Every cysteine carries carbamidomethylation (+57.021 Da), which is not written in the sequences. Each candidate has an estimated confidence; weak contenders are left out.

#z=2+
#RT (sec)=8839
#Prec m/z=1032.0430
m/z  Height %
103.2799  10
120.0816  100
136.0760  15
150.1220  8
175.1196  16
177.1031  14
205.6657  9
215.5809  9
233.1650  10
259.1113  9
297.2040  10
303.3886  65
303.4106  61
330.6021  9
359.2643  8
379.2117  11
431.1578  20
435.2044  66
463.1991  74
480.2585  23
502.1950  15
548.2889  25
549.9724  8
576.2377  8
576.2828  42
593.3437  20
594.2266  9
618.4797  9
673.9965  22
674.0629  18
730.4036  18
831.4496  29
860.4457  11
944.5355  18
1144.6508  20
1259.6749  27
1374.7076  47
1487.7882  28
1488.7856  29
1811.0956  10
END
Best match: [Gln->pyro-Glu]-QFGFILDDISLTHLTFGR 99%
Calculated mass: 2062.0524 Da; Mass error: +9.2 ppm; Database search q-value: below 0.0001; Protein: Prohibitin 1 (Phb1, P24156); Position in protein: 160-177; Taxon: Drosophila melanogaster; Stretches of unproven order: Q1-F2, G3-F4, I9-S10, F16-G17
Assigned peaks: 175.1196 (y1), 379.2117 (y3), 480.2585 (y4), 593.3437 (y5), 730.4036 (y6), 831.4496 (y7), 944.5355 (y8), 1144.6508 (y10), 1259.6749 (y11), 1374.7076 (y12), 1487.7882 (y13), 259.1113 (b2), 463.1991 (b4), 576.2828 (b5), 435.2044 (a4), 548.2889 (a5), 120.0816 (imm. F), 1488.7856 (y13 isotope)

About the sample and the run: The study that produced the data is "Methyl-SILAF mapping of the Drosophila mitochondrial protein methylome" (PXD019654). The origin of the sample is Drosophila melanogaster. The peptides come from proteins digested with trypsin. Method used for fragmentation: HCD.